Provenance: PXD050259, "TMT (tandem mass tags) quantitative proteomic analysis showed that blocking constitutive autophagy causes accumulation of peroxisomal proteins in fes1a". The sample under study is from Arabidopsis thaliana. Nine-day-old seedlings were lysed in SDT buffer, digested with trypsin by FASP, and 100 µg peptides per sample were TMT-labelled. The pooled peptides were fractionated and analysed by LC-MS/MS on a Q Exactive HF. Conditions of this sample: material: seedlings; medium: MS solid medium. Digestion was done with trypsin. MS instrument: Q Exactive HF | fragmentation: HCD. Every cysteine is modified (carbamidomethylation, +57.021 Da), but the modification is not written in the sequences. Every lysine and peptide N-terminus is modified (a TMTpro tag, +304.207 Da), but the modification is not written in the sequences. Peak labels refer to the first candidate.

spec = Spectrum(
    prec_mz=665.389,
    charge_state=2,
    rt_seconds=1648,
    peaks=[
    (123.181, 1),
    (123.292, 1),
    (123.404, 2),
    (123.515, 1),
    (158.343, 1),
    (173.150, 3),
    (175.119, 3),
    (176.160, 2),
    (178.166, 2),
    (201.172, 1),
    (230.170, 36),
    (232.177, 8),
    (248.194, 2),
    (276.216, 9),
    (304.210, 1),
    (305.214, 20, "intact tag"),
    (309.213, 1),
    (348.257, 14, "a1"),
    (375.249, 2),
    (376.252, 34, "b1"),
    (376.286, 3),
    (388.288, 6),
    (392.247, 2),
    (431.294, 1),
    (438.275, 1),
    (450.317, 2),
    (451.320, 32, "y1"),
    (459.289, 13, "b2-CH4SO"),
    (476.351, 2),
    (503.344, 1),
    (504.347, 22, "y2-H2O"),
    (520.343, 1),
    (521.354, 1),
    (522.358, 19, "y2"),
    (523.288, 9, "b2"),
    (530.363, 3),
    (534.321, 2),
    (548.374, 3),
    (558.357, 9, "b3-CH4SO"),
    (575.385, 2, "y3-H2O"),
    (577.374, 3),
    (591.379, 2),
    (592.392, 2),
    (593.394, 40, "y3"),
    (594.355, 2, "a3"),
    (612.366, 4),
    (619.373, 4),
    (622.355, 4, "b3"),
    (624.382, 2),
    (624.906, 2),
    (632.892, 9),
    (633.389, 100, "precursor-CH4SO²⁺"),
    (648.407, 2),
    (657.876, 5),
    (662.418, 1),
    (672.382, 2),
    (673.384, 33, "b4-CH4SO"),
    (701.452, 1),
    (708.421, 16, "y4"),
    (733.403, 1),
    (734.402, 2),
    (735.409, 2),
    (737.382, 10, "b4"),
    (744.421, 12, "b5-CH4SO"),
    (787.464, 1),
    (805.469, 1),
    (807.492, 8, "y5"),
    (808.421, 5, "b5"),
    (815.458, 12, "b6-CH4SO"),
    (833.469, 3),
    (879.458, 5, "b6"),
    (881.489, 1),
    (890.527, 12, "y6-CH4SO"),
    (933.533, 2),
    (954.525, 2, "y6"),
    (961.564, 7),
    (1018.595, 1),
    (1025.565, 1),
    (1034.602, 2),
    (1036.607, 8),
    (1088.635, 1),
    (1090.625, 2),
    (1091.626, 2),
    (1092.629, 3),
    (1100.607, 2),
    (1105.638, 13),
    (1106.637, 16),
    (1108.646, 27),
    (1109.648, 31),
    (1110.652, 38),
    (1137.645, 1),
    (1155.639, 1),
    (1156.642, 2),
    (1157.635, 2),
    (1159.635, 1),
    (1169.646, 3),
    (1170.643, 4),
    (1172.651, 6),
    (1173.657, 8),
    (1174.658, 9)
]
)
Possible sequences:
1) AM(ox)VDAAK, 0.99
Chemical formula: C45[13C]14H102N10[15N]4O17S; Theoretical neutral mass: 1328.7619 Da; Explained intensity: 56%; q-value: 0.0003; Stretches of unproven order: none